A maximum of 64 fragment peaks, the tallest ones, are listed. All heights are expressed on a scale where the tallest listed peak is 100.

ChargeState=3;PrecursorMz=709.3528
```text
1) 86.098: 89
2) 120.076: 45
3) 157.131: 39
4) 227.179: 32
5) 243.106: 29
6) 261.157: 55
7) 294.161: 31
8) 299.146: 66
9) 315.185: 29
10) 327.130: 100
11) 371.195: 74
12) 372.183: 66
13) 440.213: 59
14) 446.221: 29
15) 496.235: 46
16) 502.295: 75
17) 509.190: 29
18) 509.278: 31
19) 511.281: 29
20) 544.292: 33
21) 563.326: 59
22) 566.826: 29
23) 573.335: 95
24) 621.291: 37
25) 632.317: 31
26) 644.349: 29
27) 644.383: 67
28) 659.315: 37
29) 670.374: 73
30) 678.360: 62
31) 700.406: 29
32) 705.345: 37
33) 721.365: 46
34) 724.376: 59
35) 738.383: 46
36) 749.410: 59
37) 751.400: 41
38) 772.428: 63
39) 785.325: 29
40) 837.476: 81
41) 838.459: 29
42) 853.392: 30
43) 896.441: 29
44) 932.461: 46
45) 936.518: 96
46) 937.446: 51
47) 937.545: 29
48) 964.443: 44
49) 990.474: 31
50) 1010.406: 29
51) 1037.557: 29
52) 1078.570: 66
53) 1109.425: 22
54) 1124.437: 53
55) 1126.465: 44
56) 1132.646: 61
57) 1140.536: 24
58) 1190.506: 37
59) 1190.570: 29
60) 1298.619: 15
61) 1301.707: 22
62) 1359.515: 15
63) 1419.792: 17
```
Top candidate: YYLVQGLVEEC[+57.0215]QAALQNK (prob. 99%)
Modifications: carbamidomethylation on C11 | Formula: C94H148N24O30S | Error: -7.0 ppm | Share of listed intensity explained: 33% | Protein: BTB/POZ domain-containing adapter for CUL3-mediated RhoA degradation protein 3 (KCTD10, Q9H3F6) | Protein positions: 114-131 | Precursor neutral mass: 2125.037 Da
What each peak is:
```text
1) 86.098: 89 (immonium L/I)
2) 120.076: 45 (?)
3) 157.131: 39 (?)
4) 227.179: 32 (?)
5) 243.106: 29 (?)
6) 261.157: 55 (y2)
7) 294.161: 31 (?)
8) 299.146: 66 (?)
9) 315.185: 29 (?)
10) 327.130: 100 (b2)
11) 371.195: 74 (?)
12) 372.183: 66 (y3-NH3)
13) 440.213: 59 (b3)
14) 446.221: 29 (?)
15) 496.235: 46 (?)
16) 502.295: 75 (y4)
17) 509.190: 29 (?)
18) 509.278: 31 (?)
19) 511.281: 29 (?)
20) 544.292: 33 (?)
21) 563.326: 59 (?)
22) 566.826: 29 (?)
23) 573.335: 95 (y5)
24) 621.291: 37 (?)
25) 632.317: 31 (?)
26) 644.349: 29 (?)
27) 644.383: 67 (y6)
28) 659.315: 37 (?)
29) 670.374: 73 (?)
30) 678.360: 62 (?)
31) 700.406: 29 (?)
32) 705.345: 37 (?)
33) 721.365: 46 (y13-H2O++)
34) 724.376: 59 (b6)
35) 738.383: 46 (?)
36) 749.410: 59 (?)
37) 751.400: 41 (?)
38) 772.428: 63 (y7)
39) 785.325: 29 (?)
40) 837.476: 81 (?)
41) 838.459: 29 (?)
42) 853.392: 30 (?)
43) 896.441: 29 (?)
44) 932.461: 46 (y8)
45) 936.518: 96 (b8)
46) 937.446: 51 (?)
47) 937.545: 29 (?)
48) 964.443: 44 (?)
49) 990.474: 31 (?)
50) 1010.406: 29 (?)
51) 1037.557: 29 (?)
52) 1078.570: 66 (?)
53) 1109.425: 22 (?)
54) 1124.437: 53 (?)
55) 1126.465: 44 (?)
56) 1132.646: 61 (?)
57) 1140.536: 24 (?)
58) 1190.506: 37 (?)
59) 1190.570: 29 (y10)
60) 1298.619: 15 (?)
61) 1301.707: 22 (?)
62) 1359.515: 15 (?)
63) 1419.792: 17 (?)
```

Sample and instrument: Taxonomy: Homo sapiens. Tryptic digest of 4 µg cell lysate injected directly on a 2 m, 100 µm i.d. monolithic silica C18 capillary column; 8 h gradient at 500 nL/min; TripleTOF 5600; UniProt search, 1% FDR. The peptides come from proteins digested with trypsin. Mass spectrometer: TripleTOF 5600.